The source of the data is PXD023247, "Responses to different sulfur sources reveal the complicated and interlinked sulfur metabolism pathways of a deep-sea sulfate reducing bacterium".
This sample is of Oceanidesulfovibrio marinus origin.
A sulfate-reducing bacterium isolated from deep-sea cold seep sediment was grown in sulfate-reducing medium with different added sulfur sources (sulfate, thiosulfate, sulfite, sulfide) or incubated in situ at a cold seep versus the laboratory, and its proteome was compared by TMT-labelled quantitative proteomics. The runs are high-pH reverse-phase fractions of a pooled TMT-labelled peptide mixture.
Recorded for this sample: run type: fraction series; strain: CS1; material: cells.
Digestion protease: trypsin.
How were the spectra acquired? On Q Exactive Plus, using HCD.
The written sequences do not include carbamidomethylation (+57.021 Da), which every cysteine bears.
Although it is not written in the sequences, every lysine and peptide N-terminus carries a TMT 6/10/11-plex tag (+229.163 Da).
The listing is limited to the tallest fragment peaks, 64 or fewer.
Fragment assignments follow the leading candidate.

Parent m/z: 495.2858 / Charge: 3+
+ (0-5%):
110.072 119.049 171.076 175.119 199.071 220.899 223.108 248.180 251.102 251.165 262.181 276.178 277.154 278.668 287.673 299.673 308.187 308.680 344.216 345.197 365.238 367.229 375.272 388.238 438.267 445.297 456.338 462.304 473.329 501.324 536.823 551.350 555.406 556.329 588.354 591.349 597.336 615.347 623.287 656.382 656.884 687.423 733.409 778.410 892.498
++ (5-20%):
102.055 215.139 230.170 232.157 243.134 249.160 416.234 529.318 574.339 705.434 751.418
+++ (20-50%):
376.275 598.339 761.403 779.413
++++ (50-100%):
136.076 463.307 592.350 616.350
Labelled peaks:
136.076 immonium Y
463.307 y2+
592.350 y3+
616.350 b4+
598.339 b4-H2O+
779.413 b5+
376.275 y1+
761.403 b5-H2O+
529.318 b3+
574.339 y3-H2O+
416.234 b2+
230.170 intact tag
751.418 a5+
705.434 y4+
102.055 immonium E
243.134 internal IE
215.139 internal IE-CO
232.157 y2++
249.160 internal YI-CO
223.108 internal SY-CO
892.498 b6+
345.197 b1+
287.673 y3-H2O++
501.324 a3+
445.297 y2-H2O+
588.354 a4+
388.238 a2+
251.102 internal SY
277.154 internal YI
687.423 y4-H2O+
344.216 y4-H2O++
Top hit: DAISYIESK
Confidence in the match: secure
Calculated mass: 1482.8336 Da | Precursor mass error: +1.4 ppm | Intensity explained: 89% | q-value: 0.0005 | Protein: Acyl carrier protein (acpP, A0A6P1ZI38) | Residues: 67-75 | Protein's organism: Oceanidesulfovibrio marinus | Measured neutral mass: 1482.836 Da | Residues whose order the peaks leave open: none